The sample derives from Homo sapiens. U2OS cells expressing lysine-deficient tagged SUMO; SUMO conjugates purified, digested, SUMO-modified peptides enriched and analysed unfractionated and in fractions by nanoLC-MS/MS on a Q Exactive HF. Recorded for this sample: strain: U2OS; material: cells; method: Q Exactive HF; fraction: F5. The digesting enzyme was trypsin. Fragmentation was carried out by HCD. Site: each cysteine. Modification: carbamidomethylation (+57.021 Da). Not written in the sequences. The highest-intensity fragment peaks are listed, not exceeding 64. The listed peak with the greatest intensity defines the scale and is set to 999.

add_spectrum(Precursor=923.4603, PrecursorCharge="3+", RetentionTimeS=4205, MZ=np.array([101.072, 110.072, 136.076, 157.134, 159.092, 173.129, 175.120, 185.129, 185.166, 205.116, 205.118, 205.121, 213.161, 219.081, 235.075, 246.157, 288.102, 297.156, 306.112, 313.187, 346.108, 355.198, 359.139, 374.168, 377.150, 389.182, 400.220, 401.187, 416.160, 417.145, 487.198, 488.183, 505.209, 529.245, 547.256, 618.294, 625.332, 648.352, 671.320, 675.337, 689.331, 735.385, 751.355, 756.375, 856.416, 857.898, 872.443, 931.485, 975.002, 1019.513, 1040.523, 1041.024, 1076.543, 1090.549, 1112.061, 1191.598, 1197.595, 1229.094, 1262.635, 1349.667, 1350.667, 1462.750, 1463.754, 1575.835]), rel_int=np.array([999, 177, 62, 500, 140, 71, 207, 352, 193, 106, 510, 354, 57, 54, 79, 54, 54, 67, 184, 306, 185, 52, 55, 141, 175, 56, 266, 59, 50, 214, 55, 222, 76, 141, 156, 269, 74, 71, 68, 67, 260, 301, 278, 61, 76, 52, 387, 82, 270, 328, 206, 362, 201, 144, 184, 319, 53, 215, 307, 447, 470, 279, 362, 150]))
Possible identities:
#1 ALQSM[+15.9949]AAMSSAQIISATAFHSSMALAR (prob. 0.99)
Calculated mass: 2767.3455 Da | Source protein: Transcriptional enhancer factor TEF-3 (TEAD4, Q15561) | Protein positions: 126-152 | Protein's organism: Homo sapiens | Residues whose order the peaks leave open: A1-L2, S10-Q12, S22-L25
Peak labels:
* 101.07 = immonium Q
* 110.07 = immonium H
* 157.13 = a2
* 175.12 = y1
* 185.13 = b2
* 219.08 = internal M[+15.9949]A
* 235.08 = internal SM[+15.9949]
* 246.16 = y2
* 288.10 = internal SM[+15.9949]A-H2O
* 306.11 = internal SM[+15.9949]A
* 313.19 = b3
* 374.17 = internal SSAQ
* 377.15 = internal SM[+15.9949]AA
* 400.22 = b4
* 529.25 = b5-H2O
* 547.26 = b5
* 618.29 = b6
* 625.33 = b7-CH4SO
* 648.35 = y6
* 671.32 = b7-H2O
* 675.34 = y13^2
* 689.33 = b7
* 735.39 = y7
* 756.38 = b8-CH4SO
* 872.44 = y8
* 931.49 = y18^2
* 975.00 = y19^2
* 1019.51 = y9
* 1040.52 = y20^2
* 1041.02 = y20^2 isotope
* 1090.55 = y10
* 1191.60 = y11
* 1262.64 = y12
* 1349.67 = y13
* 1350.67 = y13 isotope
* 1462.75 = y14
* 1463.75 = y14 isotope
* 1575.84 = y15